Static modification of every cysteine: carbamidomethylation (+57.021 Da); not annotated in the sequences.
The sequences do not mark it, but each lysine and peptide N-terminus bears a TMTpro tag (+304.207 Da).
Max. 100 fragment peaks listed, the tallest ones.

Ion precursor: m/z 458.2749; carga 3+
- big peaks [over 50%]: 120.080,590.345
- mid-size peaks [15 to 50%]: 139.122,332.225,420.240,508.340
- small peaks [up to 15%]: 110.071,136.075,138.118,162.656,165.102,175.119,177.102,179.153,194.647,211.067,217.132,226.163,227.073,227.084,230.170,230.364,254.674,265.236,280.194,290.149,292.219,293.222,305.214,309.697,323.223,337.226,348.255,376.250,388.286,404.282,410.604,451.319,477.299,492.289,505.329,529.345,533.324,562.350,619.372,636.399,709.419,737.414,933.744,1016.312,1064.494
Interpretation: DLGFQGK (98%)
Modifications: only the fixed ones
Calculated mass: 1371.8007 Da
Intensity explained: 69%
Observed mass: 1371.803 Da
Order taken from the database: none
Fragment matches:
120.080 → imm(F)
226.163 → y1++
254.674 → y2++
305.214 → tag ion
420.240 → b1
451.319 → y1
505.329 → a2
508.340 → y2
533.324 → b2
562.350 → a3
590.345 → b3
619.372 → y3-NH3
636.399 → y3
709.419 → a4
737.414 → b4

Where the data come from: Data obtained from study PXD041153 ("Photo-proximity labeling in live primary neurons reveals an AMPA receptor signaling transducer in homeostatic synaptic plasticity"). The sample was obtained from Rattus norvegicus. Recorded for this sample: material: primary neurons. Proteins were proteolysed with trypsin. The spectra were recorded on Orbitrap Exploris 480. Peaks come from MaxQuant's processed lists, in which most multiply charged fragments are given as 1+.